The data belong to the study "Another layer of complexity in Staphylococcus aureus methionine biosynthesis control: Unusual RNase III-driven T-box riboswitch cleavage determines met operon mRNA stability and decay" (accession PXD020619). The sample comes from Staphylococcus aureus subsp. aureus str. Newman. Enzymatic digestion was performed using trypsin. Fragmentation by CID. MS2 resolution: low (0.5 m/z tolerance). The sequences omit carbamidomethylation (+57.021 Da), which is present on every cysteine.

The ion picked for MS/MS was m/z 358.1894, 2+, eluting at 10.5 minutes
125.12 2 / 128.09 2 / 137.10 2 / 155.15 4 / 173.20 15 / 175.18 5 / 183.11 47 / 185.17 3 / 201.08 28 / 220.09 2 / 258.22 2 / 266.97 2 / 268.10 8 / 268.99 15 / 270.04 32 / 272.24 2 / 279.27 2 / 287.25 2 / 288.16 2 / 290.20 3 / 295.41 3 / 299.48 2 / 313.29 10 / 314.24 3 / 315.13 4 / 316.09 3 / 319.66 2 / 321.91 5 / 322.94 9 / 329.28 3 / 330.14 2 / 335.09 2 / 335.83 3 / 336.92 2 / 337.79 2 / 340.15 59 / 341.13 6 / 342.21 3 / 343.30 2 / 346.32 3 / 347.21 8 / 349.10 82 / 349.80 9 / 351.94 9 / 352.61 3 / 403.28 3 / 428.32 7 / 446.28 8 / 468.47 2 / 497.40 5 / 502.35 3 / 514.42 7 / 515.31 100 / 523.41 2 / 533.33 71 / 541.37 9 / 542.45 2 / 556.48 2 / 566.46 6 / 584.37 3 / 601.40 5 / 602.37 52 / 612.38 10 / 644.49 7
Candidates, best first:
1. LSSDGTK(+8.01) [very high]
Chemical formula: C22[13C]6H50N6[15N]2O13
Theoretical neutral mass: 714.3639 Da
Intensity explained: 49%
Precursor neutral mass: 714.364 Da
Identified fragments: y1 = 155.15, a2 = 173.20, b2-H2O = 183.11, b2 = 201.08, y3 = 313.29, precursor-H2O²⁺ = 349.10, b4 = 403.28, y4 = 428.32, y5-H2O = 497.40, y5 = 515.31, y6-H2O = 584.37, y6 = 602.37